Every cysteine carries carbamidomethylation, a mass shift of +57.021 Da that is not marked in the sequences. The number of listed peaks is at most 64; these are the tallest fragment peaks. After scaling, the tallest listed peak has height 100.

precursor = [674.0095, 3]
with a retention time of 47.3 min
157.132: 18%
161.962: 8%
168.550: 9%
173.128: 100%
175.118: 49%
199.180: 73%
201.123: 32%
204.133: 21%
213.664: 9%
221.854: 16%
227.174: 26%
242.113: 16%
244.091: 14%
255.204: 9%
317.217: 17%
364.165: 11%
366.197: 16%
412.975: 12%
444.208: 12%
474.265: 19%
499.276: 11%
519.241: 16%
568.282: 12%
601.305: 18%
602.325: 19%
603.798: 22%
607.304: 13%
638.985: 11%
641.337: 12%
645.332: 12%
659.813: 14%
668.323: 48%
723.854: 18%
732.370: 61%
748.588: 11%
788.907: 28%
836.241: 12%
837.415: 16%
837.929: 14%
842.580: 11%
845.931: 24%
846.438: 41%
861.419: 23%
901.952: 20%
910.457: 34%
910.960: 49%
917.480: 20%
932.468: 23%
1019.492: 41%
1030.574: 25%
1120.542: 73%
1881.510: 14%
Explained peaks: 175.12 y1, 366.20 y6 2+, 568.28 y10 2+, 603.80 y11 2+, 668.32 y12 2+, 732.37 y13 2+, 788.91 y14 2+, 845.93 y15 2+, 910.46 y16 2+, 607.30 y16 3+, 201.12 b2, 444.21 b4, 499.28 y4-NH3, 659.81 y12-NH3 2+, 723.85 y13-NH3 2+, 837.42 y15-NH3 2+, 901.95 y16-NH3 2+, 173.13 a2, 244.09 EN internal, 846.44 y15 2+ iso1, 910.96 y16 2+ iso1
Candidates, best first:
1. SLENLKEAFAGESQANRR (confidence 99%)
Modified residues: none
Elemental formula: C84H138N28O30
Calculated monoisotopic mass: 2019.0134 Da
Precursor mass error: -3.3 ppm
Intensity explained: 51%
Cleavages seen: 9 of 17
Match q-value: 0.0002
From protein: Rubrerythrin (rbr, A0A0K2GF07)
Taxon: Nitrospira moscoviensis
Observed mass: 2019.007 Da
Order taken from the database: S1-L2, F9-E12, S13-R17

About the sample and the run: The biological source of the sample is Nitrospira moscoviensis. Sample details: run type: fraction series; strain: M-1; genome: NZ_CP011801.1; material: cells; medium: NOB mineral salts medium with nitrite; setting: membrane bioreactor, steady state; extract: soluble protein fraction, high pH reversed-phase fractionated; fraction: high pH fraction 5. The digesting enzyme was trypsin. MS/MS acquired on Q Exactive.